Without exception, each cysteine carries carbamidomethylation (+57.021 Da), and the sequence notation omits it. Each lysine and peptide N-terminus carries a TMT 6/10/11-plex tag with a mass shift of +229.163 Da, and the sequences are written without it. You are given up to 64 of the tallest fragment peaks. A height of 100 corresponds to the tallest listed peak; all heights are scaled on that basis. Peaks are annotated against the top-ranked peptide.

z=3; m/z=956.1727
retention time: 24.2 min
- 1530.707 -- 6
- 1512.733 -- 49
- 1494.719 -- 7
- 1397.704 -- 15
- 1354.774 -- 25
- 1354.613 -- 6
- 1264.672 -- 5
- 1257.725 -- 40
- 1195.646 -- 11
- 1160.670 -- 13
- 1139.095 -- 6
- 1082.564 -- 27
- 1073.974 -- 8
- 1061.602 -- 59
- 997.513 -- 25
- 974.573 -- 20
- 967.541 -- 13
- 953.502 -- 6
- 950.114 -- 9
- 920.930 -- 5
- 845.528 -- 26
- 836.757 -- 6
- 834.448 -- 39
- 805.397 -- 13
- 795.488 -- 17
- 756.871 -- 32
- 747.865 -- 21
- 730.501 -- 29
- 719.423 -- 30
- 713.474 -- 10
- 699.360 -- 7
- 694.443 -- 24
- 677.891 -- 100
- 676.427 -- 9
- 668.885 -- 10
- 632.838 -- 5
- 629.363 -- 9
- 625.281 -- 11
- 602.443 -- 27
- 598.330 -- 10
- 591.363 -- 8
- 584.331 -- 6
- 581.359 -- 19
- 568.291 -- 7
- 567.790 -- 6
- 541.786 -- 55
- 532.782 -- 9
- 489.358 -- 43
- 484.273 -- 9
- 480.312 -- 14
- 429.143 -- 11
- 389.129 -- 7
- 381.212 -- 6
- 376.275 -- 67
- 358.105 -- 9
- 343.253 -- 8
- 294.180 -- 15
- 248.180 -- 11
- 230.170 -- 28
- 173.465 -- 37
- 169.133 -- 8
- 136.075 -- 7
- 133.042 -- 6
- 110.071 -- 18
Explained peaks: {"y1+ +K": 376.275, "y2+ +I": 489.358, "y3+ +L": 602.443, "y4+ +Q": 730.501, "y5+ +D": 845.528, "y6+ +E": 974.573, "y7+ +S": 1061.602, "y8+ +V": 1160.670, "y9+ +P": 1257.725, "y9++": 629.363, "y10+ +P": 1354.774, "y10++": 677.891, "b1+ +I": 343.253, "b2+ +H": 480.312, "b3+ +T": 581.359, "b4+ +I": 694.443, "b5+ +T": 795.488, "b7+ +GD": 967.541, "b7++": 484.273, "b8+ +D": 1082.564, "b8++": 541.786, "b9+ +L": 1195.646, "b9++": 598.330, "b11+ +SD": 1397.704, "b11++": 699.360, "b12+ +D": 1512.733, "b12++": 756.871, "b13++ +P": 805.397, "y4-NH3+": 713.474, "y10-H2O++": 668.885, "b4-H2O+": 676.427, "b8-H2O++": 532.782, "b10-H2O+": 1264.672, "b10-H2O++": 632.838, "b12-H2O+": 1494.719, "b12-H2O++": 747.865, "internal-PPV": 294.180, "internal-PPVS": 381.212, "internal-TGDD": 389.129, "internal-PPVSED": 625.281, "H immonium": 110.071, "intact tag": 230.170}
Peptide call: IHTITGDDLSDDPPVSEDQLIK (99%)
Mods: only the fixed ones; Chemical formula: C119[13C]8H206N28[15N]2O44; Calculated mass: 2865.5013 Da; Mass error: -1.8 ppm; Explained intensity: 78%; Bonds covered: 19 of 21; Protein: Nucleoporin NUP82 (NUP82, G0S4F3); Position in protein: 713-734

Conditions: Sample species: Thermochaetoides thermophila. Recorded for this sample: strain: CGMCC 3.17990; material: mycelium; medium: CCM medium; time: 3 days growth; temperature: 30, 50 and 55 °C mixed in one TMT set; fraction: 5. Protease used: trypsin. Instrument: Q Exactive Plus; fragmentation: HCD.